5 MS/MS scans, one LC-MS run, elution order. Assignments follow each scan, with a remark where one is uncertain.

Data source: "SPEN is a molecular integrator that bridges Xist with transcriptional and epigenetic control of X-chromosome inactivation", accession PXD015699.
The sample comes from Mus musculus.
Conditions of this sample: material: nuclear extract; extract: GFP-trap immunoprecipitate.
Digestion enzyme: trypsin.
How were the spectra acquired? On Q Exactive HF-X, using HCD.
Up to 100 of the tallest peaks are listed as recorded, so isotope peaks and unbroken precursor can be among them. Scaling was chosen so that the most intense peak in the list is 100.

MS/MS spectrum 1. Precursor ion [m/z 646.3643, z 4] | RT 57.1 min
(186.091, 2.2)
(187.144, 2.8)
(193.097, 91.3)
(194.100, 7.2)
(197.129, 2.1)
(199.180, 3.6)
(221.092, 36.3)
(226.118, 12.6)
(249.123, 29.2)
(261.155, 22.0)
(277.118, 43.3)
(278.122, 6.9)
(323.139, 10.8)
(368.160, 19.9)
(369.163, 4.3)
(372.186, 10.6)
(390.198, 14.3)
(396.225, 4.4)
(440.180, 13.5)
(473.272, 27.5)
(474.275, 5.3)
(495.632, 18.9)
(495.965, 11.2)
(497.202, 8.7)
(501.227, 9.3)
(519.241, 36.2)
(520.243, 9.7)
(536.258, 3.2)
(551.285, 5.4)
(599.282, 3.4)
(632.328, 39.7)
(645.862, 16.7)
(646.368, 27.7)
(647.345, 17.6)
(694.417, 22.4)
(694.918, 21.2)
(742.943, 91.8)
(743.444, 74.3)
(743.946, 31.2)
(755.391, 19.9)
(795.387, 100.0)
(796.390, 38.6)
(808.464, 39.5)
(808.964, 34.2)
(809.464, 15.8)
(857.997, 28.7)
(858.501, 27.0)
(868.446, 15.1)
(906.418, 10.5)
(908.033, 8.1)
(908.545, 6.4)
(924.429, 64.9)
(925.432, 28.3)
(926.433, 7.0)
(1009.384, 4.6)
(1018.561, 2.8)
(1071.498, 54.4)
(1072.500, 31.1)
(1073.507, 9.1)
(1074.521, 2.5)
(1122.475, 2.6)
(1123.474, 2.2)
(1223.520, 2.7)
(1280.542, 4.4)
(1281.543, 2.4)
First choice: LGPQASSQVVMPPLVR[Methyl]GAQIHNIR - 0.30
Labelled peaks:
ion	m/z
b4	396.225
y13+++	495.632
y13+++ M+1	495.965
internal-PQASSQ	599.282
precursor++++	646.368
y12++	694.417
y12++ M+1	694.918
y13++	742.943
y13++ M+1	743.444
y13++ M+2	743.946
y14++	808.464
y14++ M+1	808.964
y14++ M+2	809.464
y15++	857.997
y15++ M+1	858.501
b9	868.446

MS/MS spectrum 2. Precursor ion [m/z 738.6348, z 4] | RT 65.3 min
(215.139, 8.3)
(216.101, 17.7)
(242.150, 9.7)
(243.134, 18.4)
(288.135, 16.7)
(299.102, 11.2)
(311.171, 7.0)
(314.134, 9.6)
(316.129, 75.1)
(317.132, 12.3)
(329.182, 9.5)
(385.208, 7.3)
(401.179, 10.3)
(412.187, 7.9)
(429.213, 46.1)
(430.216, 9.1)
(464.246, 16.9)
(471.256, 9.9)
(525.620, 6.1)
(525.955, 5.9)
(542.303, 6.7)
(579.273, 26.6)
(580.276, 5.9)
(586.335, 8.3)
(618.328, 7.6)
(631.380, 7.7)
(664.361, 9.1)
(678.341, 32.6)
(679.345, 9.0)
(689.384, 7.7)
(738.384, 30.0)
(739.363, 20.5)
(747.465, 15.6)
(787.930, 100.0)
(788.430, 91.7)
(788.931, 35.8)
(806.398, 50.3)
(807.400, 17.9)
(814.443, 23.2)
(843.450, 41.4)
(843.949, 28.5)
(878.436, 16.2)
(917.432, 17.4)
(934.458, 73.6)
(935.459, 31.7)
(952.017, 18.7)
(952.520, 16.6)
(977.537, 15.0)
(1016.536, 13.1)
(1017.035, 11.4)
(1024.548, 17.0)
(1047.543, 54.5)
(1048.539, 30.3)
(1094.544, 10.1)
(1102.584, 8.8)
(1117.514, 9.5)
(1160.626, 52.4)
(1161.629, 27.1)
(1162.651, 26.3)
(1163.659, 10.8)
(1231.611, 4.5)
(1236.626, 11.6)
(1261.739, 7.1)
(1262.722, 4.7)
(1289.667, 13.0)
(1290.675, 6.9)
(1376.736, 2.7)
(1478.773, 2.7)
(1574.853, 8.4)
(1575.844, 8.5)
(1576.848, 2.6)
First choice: LSQAAFETAESLQPTDVGKETPFSLKR as its M+1 isotope - 0.90
Matched intensity: 40%
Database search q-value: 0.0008
Species: Mus musculus
Labelled peaks:
ion	m/z
b3-H2O	311.171
internal-PTD	314.134
b3	329.182
b5	471.256
y14+++	525.620
y14+++ M+1	525.955
b6	618.328
precursor++++	738.384
y6	747.465
y14++	787.930
y14++ M+1	788.430
y14++ M+2	788.931
y15-NH3++	843.450
y15-NH3++ M+1	843.949
y17++	952.017
y17++ M+1	952.520
y8	977.537
y18++	1016.536
y18++ M+1	1017.035
y20++	1102.584
b11-H2O	1117.514
y10	1162.651
y10 M+1	1163.659
y22-H2O++	1231.611
y11	1261.739
y12	1376.736
y14	1574.853
y14 M+1	1575.844
y14 M+2	1576.848

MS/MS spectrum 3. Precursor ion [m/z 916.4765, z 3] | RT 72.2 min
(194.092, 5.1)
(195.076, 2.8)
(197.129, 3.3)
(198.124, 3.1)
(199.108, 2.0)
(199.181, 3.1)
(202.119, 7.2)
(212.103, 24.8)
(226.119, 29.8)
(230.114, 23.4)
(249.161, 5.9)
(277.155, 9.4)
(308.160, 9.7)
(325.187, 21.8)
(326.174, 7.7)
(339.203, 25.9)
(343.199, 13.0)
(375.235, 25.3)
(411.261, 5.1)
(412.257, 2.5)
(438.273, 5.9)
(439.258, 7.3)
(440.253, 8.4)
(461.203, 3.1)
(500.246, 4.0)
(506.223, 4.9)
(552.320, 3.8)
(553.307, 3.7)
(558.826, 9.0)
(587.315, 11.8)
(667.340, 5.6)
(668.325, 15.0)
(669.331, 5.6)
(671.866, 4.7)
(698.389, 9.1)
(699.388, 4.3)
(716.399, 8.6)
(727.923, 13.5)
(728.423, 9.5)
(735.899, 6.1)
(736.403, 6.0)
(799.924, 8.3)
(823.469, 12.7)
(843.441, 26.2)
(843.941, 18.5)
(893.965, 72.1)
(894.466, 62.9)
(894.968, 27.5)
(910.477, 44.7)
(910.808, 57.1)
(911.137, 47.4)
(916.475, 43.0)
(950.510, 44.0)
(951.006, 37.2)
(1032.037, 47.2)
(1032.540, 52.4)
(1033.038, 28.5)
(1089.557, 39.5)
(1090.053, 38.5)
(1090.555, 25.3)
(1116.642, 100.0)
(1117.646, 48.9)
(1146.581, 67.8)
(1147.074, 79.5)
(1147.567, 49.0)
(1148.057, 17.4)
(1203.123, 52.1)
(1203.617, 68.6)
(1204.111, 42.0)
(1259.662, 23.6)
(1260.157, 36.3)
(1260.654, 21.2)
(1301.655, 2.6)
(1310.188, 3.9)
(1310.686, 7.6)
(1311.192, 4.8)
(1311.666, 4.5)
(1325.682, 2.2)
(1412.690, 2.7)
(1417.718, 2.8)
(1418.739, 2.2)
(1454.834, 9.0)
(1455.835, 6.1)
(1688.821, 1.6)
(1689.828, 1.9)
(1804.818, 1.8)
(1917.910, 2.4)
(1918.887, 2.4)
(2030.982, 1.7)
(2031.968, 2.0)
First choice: QTILNDYITSQQMQVNLR[Methyl]PDVTR - 0.80
Labelled peaks:
ion	m/z
a2	202.119
b2-H2O	212.103
b2	230.114
internal-YI-CO	249.161
internal-YI	277.155
b3-H2O	325.187
b3-NH3	326.174
b3	343.199
y3	375.235
b4-H2O	438.273
b4-NH3	439.258
internal-LNDY	506.223
b5-H2O	552.320
b5-NH3	553.307
y5	587.315
b6-H2O	667.340
b6-NH3	668.325
b6-NH3 M+1	669.331
y11++	671.866
y12++	735.899
y12++ M+1	736.403
y13++	799.924
y14++	843.441
y14++ M+1	843.941
y15++	893.965
y15++ M+1	894.466
y15++ M+2	894.968
precursor-H2O+++	910.477
precursor-H2O+++ M+1	910.808
precursor-H2O+++ M+2	911.137
precursor+++	916.475
y16++	950.510
y16++ M+1	951.006
y17++	1032.037
y17++ M+1	1032.540
y17++ M+2	1033.038
y18++	1089.557
y18++ M+1	1090.053
y18++ M+2	1090.555
y19++	1146.581
y19++ M+1	1147.074
y19++ M+2	1147.567
y20++	1203.123
y20++ M+1	1203.617
y20++ M+2	1204.111
y21++	1259.662
y21++ M+1	1260.157
y21++ M+2	1260.654
y22-NH3++	1301.655
y22++	1310.188
y22++ M+1	1310.686
y22++ M+2	1311.192
y11-NH3	1325.682

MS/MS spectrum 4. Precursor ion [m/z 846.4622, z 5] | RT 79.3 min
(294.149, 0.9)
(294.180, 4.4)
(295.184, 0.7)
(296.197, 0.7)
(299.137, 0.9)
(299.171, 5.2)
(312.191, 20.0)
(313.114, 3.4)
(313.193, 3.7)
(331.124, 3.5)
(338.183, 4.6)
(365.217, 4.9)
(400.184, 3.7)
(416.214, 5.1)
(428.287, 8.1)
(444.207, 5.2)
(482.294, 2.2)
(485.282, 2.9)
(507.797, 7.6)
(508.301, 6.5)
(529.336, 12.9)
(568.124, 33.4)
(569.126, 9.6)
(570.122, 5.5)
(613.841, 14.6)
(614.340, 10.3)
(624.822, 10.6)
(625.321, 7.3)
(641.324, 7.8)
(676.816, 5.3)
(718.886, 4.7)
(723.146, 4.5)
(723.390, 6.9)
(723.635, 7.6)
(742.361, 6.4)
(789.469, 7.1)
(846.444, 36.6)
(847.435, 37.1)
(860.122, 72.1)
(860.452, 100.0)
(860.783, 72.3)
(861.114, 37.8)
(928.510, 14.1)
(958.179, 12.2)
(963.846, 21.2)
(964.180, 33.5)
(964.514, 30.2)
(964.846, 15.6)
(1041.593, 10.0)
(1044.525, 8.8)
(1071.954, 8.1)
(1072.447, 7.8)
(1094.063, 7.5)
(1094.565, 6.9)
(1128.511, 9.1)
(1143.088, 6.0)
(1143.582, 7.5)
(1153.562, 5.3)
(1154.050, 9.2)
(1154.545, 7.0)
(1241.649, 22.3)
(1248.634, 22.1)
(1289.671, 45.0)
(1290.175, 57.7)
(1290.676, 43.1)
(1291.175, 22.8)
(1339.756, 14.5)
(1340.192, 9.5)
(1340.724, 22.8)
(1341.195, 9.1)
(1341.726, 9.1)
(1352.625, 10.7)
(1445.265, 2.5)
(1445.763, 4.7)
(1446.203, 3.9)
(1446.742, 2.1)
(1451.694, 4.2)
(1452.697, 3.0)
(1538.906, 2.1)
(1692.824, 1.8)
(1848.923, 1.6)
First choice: ILTVTPSSQLQGLPLTPPVVVTHGVQIVHSSGELFQEYR as its M+1 isotope - 0.70; or ILTVTPSSQ[Deamidated]LQGLPLTPPVVVTHGVQIVHSSGELFQEYR - 0.15
Species: Mus musculus
Labelled peaks (top candidate):
ion	m/z
internal-PPV	294.180
internal-PPV M+1	295.184
internal-PVV	296.197
internal-LQG	299.171
internal-PLT	312.191
internal-PLT M+1	313.193
y2	338.183
internal-PSSQ	400.184
internal-SSQL	416.214
internal-PSSQLQ	641.324
y11++	676.816
y5	742.361
y23+++	860.122
y23+++ M+1	860.452
y23+++ M+2	860.783
y23+++ M+3	861.114
y26+++	963.846
y26+++ M+1	964.180
y26+++ M+2	964.514
y26+++ M+3	964.846
y20++	1143.088
y20++ M+1	1143.582
y23++	1289.671
y23++ M+1	1290.175
y23++ M+2	1290.676
y23++ M+3	1291.175
y24++	1340.192
y11	1352.625
y26++	1445.265
y26++ M+1	1445.763
y12	1451.694
y12 M+1	1452.697
y14	1692.824
y16	1848.923

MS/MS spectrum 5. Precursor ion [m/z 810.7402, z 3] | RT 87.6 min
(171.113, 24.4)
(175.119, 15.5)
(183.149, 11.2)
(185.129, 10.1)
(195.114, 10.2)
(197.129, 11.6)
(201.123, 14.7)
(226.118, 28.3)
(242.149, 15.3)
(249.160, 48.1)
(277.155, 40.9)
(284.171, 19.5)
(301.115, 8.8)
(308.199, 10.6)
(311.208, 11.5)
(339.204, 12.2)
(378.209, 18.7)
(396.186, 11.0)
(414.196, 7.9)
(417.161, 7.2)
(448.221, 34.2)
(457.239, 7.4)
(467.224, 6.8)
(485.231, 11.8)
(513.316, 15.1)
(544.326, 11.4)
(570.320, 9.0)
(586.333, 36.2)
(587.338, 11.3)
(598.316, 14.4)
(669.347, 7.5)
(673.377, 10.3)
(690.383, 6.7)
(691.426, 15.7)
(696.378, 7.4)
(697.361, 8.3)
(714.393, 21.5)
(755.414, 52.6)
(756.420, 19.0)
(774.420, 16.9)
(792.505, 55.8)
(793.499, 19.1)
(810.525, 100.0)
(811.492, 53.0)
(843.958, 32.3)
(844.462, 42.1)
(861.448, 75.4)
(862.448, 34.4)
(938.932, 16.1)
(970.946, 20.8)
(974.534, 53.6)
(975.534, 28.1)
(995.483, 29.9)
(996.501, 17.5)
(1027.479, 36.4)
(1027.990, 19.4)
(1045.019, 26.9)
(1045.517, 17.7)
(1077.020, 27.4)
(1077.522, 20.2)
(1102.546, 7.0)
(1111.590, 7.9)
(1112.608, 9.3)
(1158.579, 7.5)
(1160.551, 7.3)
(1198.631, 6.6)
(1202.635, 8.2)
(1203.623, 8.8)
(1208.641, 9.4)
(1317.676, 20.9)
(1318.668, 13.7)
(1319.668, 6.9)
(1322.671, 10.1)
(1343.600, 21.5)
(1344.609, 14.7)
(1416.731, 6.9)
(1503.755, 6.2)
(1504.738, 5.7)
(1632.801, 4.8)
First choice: LGAGDAIAEESVDDIISSE[Methyl]FIHK - 0.85
Matched intensity: 29%
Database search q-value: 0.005
Species: Mus musculus
Labelled peaks:
ion	m/z
b2	171.113
b3	242.149
y2	284.171
internal-GAGD	301.115
b5-H2O	396.186
b5	414.196
internal-AEES	417.161
a6	457.239
b6-H2O	467.224
b6	485.231
y4	544.326
a7	570.320
b7	598.316
b8	669.347
y6	774.420
y7	861.448
y7 M+1	862.448
y8	974.534
y8 M+1	975.534
y10	1202.635
y11	1317.676
b14	1343.600
b14 M+1	1344.609
y12	1416.731
y13	1503.755
y14	1632.801